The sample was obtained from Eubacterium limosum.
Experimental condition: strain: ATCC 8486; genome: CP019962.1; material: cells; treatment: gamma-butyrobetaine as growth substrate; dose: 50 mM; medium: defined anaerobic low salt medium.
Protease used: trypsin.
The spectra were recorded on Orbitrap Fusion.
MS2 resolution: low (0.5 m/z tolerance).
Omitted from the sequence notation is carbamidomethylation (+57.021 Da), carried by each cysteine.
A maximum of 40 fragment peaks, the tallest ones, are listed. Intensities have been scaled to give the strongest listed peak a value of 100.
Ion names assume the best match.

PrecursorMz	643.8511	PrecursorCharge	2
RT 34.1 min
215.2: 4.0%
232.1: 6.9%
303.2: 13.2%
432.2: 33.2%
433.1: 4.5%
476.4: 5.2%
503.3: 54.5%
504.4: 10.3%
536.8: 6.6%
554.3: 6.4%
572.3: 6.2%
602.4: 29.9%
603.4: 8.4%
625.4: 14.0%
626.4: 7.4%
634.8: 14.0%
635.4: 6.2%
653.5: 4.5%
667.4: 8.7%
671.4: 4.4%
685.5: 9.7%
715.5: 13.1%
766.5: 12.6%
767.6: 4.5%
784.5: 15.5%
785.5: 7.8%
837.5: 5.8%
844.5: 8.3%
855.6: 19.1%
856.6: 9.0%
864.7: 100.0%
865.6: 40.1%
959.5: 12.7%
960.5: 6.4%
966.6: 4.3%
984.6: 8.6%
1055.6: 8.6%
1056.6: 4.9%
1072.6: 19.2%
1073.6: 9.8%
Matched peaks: y2 +GR at 232.1, y3 +A at 303.2, y4 +E at 432.2, y5 +A at 503.3, y6 +V at 602.4, y7 +L at 715.5, y8 +E at 844.5, y9 +D at 959.5, y10 +L at 1072.6, y10^2 at 536.8, b5 at 572.3, b6 +L at 685.5, b7 +V at 784.5, b8 +A at 855.6, b9 +E at 984.6, b10 +A at 1055.6, b5-H2O at 554.3, b6-H2O at 667.4, b7-H2O at 766.5, b8-H2O at 837.5, b9-H2O at 966.6, prec-H2O^2 at 634.8, y4+i at 433.1, y5+i at 504.4, y6+i at 603.4, b7-H2O+i at 767.6, b7+i at 785.5, b8+i at 856.6, y9+i at 960.5, b10+i at 1056.6, y10+i at 1073.6
Rank 1: ITLDELVAEAGR
Estimated confidence: 99%
Other contenders: none
PTMs: none | Calculated monoisotopic mass: 1285.6878 Da | Precursor mass error: -0.1 ppm | Share of listed intensity explained: 67% | Bond coverage: 9 of 11 | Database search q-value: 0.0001 | Observed mass: 1285.688 Da